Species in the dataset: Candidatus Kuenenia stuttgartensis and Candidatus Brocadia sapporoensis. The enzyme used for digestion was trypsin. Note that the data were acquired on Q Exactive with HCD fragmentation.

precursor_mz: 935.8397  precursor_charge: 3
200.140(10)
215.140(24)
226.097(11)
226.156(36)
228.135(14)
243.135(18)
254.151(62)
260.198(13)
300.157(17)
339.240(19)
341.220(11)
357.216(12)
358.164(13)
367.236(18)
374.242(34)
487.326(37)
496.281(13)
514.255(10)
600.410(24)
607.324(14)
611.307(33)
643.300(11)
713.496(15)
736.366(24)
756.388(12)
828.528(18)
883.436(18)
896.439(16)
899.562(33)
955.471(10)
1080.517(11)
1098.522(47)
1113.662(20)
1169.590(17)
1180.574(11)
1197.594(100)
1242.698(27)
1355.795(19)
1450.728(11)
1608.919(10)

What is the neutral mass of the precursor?
Result 2804.497 Da; calc: (m/z − 1.00728) × 3.

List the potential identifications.
- IEGVAHEFTNVPGVIEDVADIILNIK, very high, 99%

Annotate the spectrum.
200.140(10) LN-CO internal
215.140(24) a2
226.097(11) n/a
226.156(36) n/a
228.135(14) LN internal
243.135(18) b2
254.151(62) VPG internal
260.198(13) y2
300.157(17) b3
339.240(19) n/a
341.220(11) ILN internal
357.216(12) y3-NH3
358.164(13) IED internal
367.236(18) PGVI internal
374.242(34) y3
487.326(37) y4
496.281(13) PGVIE internal
514.255(10) n/a
600.410(24) y5
607.324(14) b6
611.307(33) PGVIED internal
643.300(11) n/a
713.496(15) y6
736.366(24) b7
756.388(12) n/a
828.528(18) y7
883.436(18) b8
896.439(16) n/a
899.562(33) y8
955.471(10) n/a
1080.517(11) b10-H2O
1098.522(47) b10
1113.662(20) y10
1169.590(17) n/a
1180.574(11) b11-NH3
1197.594(100) b11
1242.698(27) y11
1355.795(19) y12
1450.728(11) b14
1608.919(10) y15